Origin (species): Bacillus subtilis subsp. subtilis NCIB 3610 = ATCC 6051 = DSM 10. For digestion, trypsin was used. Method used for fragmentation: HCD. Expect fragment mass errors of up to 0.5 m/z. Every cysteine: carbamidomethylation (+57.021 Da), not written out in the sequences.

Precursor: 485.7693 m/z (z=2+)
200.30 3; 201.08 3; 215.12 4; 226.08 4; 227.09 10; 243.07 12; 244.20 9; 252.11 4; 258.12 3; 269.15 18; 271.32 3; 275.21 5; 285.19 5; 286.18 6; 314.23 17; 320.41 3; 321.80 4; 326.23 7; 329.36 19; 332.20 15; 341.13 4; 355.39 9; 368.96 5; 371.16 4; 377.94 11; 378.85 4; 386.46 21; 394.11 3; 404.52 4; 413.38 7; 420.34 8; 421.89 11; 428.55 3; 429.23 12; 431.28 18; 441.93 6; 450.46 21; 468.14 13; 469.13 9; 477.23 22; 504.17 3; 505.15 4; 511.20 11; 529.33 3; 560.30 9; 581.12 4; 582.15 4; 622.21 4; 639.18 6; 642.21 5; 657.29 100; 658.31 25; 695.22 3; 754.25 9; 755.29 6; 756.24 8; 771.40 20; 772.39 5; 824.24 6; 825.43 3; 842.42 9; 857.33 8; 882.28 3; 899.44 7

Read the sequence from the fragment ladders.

The precursor, m/z 485.7693 with charge state 2+, has neutral mass 969.524 Da.

The y series is read from the C-terminus and starts from water plus a proton (19.018):
y2 275.21: +256.19 = tentatively K/Q + K/Q
y3 332.20: +56.99 = G
y4 431.28: +99.08 = V
y5 560.30: +129.02 = E
y6 657.29: +96.99 = P
y7 771.40: +114.11 = N
y8 842.42: +71.02 = A
y9 899.44: +57.02 = G
From the last y ion to the whole peptide (MH+): 71.09 = A

Result: AGANPEVG{256.19}, incomplete where a mass is shown.

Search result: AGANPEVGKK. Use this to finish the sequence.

Gap 256.19 -> KK (256.190)
Total: 969.524 Da calculated, 969.524 Da from the precursor.

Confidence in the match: 0.99
Fragment matches: 657.29 = y6, 658.31 = y6 M+1, 450.46 = y9++, 386.46 = y7++, 771.40 = y7, 329.36 = y6++, 431.28 = y4, 314.23 = y3-H2O or b4, 332.20 = y3, 421.89 = y8++, 842.42 = y8, 560.30 = y5, 899.44 = y9, 286.18 = a4, 275.21 = y2, 772.39 = y7 M+1, 622.21 = b7-NH3, 258.12 = y2-NH3, 394.11 = b5-NH3